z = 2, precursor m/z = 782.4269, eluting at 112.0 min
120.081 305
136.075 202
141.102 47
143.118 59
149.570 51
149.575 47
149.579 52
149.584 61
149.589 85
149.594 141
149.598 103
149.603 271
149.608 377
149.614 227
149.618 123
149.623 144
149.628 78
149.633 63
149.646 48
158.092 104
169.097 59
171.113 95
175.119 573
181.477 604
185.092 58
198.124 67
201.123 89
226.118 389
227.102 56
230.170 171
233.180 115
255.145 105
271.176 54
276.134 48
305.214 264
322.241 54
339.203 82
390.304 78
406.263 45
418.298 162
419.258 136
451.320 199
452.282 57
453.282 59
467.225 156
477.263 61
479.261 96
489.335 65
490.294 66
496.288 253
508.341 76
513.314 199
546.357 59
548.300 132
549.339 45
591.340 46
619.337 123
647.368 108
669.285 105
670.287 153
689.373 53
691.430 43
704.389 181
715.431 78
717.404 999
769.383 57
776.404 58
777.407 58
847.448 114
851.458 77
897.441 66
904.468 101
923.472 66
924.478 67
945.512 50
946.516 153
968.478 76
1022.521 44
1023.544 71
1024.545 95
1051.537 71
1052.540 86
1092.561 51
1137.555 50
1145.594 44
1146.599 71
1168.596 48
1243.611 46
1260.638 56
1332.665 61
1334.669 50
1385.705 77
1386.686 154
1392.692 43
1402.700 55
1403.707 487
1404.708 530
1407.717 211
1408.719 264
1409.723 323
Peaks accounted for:
mz,ion
175.119,y1
513.314,y4
717.404,y6
945.512,y8
1145.594,y10
419.258,b1
490.294,b2
619.337,b3
847.448,b5
904.468,b6
1051.537,b7
158.092,y1-17
271.176,y2-17
496.288,y4-17
591.340,a3
1023.544,a7
339.203,int(PQL)
120.081,imm. F
305.214,whole tag
1052.540,b7 M+1
Hits:
1. [TMTpro]-NAELDGFPQLR, firm, 99%
Molecular formula: C63[13C]7H111N17[15N]2O21
Precursor mass error: +1.0 ppm
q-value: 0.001
Order not shown by the fragments: L4-D5, P8-L10

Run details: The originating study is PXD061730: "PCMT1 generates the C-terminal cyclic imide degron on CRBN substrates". Species listed for the study: Homo sapiens and Mus musculus. The study tests whether the enzyme PCMT1 forms the C-terminal cyclic imide degron recognised by cereblon (CRBN), and how PCMT1 and CRBN regulate substrates such as GLUL and PPA1. The deposited runs are high-pH fractions of one TMT-multiplexed proteome of hippocampus from wild-type and Crbn knockout mice, with 4 mice per genotype. The sample: run type: fraction series; material: hippocampus; tmt channels: wild type and Crbn knockout mice (4 each); fraction: 4. Enzyme used for proteolysis: trypsin. Instrument: Orbitrap Eclipse, HCD.